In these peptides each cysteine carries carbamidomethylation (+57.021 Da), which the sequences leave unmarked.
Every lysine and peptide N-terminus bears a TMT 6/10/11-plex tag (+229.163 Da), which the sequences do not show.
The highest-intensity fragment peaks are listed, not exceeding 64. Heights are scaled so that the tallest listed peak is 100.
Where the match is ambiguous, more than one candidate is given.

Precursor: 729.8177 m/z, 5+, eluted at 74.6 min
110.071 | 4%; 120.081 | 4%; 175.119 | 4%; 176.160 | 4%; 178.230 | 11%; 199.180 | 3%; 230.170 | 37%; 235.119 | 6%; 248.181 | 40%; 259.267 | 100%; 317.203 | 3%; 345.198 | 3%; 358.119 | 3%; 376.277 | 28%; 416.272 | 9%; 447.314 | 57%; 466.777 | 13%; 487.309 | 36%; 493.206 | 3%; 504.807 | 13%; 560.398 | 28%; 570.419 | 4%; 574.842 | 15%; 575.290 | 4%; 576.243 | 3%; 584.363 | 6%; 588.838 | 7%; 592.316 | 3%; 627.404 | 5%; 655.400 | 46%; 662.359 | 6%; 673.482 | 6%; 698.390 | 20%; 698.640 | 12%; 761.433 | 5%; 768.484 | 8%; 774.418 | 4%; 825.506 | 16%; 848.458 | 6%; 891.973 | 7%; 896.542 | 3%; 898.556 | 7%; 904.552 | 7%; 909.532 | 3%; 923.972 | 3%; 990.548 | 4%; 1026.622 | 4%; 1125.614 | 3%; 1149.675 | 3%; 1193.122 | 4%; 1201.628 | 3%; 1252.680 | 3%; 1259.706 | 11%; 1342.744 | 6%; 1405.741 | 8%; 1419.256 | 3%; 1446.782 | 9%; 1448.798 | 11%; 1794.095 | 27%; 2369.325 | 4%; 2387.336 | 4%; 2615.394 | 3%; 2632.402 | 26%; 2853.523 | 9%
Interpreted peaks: 376.28 y1, 447.31 y2, 560.40 y3, 673.48 y4, 317.20 b1, 416.27 b2, 487.31 b3, 584.36 b4, 655.40 b5, 768.48 b6, 825.51 b7, 896.54 b8, 1125.61 b11, 1794.10 b15, 2387.34 b20, 2369.33 b20-H2O, 2853.52 b25-H2O, 627.40 a5, 235.12 int. PH, 493.21 int. PHEE, 570.42 int. VLK, 110.07 imm. H, 230.17 tag ion
Assignment: SVAPALGAGN(+0.98)GVVLKPHEETPICGGTLIAK - 95%
PTMs: deamidation on N10 | Elemental formula: C154[13C]12H277N38[15N]3O47S | Explained intensity: 46% | From protein: Benzaldehyde dehydrogenase YfmT (yfmT, O06478) | Location: 163-192 | Order not fixed by the main ion series: G9-G11, V12-K15, P16-T20, P21-T26

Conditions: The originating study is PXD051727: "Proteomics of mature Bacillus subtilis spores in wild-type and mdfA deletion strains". The sample analysed here came from Bacillus subtilis PY79. Recorded for this sample: strain: PY79; material: mature spores; extract: high pH reversed-phase peptide fraction; fraction: 5. The proteins had been digested by trypsin. The data come from Orbitrap Fusion.